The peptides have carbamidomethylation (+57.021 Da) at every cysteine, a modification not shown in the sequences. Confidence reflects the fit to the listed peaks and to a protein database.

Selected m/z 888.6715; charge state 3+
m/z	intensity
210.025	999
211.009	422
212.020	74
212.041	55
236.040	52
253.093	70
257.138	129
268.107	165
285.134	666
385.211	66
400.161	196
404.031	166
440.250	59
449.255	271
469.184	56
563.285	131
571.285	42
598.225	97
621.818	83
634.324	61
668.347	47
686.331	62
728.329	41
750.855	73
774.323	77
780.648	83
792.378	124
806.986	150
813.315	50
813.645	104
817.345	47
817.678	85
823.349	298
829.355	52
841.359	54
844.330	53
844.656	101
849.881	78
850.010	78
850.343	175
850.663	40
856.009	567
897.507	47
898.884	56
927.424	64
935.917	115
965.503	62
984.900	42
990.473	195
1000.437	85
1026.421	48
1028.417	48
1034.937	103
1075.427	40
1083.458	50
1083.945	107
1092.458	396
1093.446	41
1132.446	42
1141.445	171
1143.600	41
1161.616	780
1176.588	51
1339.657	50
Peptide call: FHDS[+79.9663]EGDDT[+79.9663]EETEDYRQFRK
Assignment confidence: 0.98
Monoisotopic mass: 2662.9851 Da | Share of listed intensity explained: 35% | Cleavages seen: 10 of 19 | Source protein: Bcl-2-associated transcription factor 1 (Bclaf1, Q8K019) | Residues: 392-411 | Observed mass: 2662.993 Da | Residues the ladder does not order: F1-H2, S4-E5, G6-D7, E13-D14, Y15-K20
Fragment annotation: y6 (897.507); y6^2 (449.255); y8^2 (571.285); y9^2 (621.818); y10^2 (686.331); y11^2 (750.855); y12^2 (841.359); y13^2 (898.884); y15^2 (984.900); b2 (285.134); b3 (400.161); y12-98^2 (792.378); y13-98^2 (849.881); y15-98^2 (935.917); y16-98^2 (1000.437); y17-98^2 (1083.945); y18-98^2 (1141.445); b4-98 (469.184); b5-98 (598.225); a2 (257.138); parent-98^3 (856.009)

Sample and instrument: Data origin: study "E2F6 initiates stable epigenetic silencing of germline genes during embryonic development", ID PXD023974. This sample is of Mus musculus origin. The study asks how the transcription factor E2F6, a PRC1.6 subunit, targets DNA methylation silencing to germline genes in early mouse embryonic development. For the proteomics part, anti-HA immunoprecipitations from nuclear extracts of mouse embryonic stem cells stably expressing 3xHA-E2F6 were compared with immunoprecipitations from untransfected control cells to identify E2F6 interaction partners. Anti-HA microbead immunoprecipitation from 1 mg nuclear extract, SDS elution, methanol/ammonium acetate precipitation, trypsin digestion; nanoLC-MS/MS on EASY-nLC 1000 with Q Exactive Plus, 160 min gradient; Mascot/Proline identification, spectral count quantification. Experimental condition: strain: E14TG2a embryonic stem cells; material: nuclear extract; genotype: control (no tagged E2F6); treatment: anti-HA immunoprecipitation. For these measurements the instrument was Q Exactive Plus.